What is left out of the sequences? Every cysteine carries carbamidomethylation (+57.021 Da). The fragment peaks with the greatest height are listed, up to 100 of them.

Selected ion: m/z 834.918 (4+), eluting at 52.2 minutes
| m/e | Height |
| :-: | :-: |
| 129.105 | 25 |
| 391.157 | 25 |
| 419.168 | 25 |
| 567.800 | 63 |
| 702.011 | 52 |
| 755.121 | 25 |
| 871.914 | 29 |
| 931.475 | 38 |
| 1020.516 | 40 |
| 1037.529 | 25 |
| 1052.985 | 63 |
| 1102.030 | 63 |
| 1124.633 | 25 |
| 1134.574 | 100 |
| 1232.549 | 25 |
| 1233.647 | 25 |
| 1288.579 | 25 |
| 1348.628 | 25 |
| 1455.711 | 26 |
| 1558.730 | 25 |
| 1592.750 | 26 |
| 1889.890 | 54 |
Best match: LKETEYDVRDHGDLAFVDVPNDSSFQIVK
Confidence: 90%
Lower-ranked matches: none in contention
Elemental formula: C148H226N38O50 | Share of listed intensity explained: 57% | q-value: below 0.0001 | Source protein: Arginase-1 (Arg1, Q61176) | Organism: Mus musculus | Measured neutral mass: 3335.643 Da | Order not fixed by the main ion series: L1-R9, D10-D13, L14-A15, V17-D18, N21-K29
Peak labels:
b9 2+: 567.80
b18 3+: 702.01
b15 2+: 871.91
y9-NH3: 1020.52
y9: 1037.53
b19 2+: 1102.03
b9: 1134.57
y11: 1233.65
b13: 1558.73
b16: 1889.89

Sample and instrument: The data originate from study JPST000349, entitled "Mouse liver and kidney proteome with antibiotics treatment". The sample was taken from Mus musculus. Conditions of this sample: material: liver. Cleavage enzyme: trypsin. The experiment used TripleTOF 5600 as its mass spectrometer.